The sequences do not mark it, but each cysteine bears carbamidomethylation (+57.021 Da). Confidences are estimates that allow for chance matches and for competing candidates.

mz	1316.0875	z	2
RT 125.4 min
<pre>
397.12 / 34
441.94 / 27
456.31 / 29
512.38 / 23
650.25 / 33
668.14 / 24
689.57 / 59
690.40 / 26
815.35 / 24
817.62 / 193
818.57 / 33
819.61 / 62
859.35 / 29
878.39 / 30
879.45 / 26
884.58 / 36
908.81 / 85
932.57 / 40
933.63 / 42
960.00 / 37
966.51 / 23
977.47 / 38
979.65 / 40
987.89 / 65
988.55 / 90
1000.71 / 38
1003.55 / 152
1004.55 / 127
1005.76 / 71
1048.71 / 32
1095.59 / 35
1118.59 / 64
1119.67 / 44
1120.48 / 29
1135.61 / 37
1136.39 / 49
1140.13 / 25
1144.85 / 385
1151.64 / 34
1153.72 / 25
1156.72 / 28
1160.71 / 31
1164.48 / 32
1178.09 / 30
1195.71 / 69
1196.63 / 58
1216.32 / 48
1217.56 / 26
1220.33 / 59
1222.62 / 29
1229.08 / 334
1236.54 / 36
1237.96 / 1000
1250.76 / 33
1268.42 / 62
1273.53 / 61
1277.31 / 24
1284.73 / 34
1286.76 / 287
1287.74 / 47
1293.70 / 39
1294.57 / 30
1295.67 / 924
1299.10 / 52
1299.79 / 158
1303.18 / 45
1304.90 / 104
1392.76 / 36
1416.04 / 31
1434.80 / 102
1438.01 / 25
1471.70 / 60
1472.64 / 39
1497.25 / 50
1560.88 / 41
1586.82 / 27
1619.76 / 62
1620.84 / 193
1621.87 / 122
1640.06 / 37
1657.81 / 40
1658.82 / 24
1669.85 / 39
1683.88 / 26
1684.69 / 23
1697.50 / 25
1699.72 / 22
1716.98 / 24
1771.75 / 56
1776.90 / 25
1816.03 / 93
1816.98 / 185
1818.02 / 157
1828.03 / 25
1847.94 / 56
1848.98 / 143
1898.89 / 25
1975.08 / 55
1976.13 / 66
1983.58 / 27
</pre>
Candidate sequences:
1. [Carbamyl]-DWPSEGTPVWEWDADKGEENIK 35%
Observed mass: 2630.160 Da
Labelled peaks:
* 689.57 = y6
* 690.40 = y6 13C
* 817.62 = y7
* 818.57 = y7 13C
* 908.81 = y15^2+
* 932.57 = y8
* 1003.55 = y9
* 1118.59 = y10
* 1119.67 = y10 13C
* 1286.76 = y11-18
* 1299.79 = a11
* 1304.90 = y11
* 1619.76 = y13
* 1699.72 = b14
* 1816.03 = y15
* 1898.89 = y16-18

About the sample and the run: This sample is of Bacillus subtilis subsp. subtilis str. 168 origin. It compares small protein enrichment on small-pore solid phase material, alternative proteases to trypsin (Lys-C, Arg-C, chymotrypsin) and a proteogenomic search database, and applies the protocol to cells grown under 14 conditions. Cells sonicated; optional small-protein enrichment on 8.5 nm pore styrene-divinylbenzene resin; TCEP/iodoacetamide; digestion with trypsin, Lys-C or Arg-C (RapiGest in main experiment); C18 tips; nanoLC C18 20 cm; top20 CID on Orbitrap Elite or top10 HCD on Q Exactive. Enzyme used for proteolysis: trypsin. Spectra were acquired by CID fragmentation. Fragment masses are of low resolution, good to about 0.5 m/z.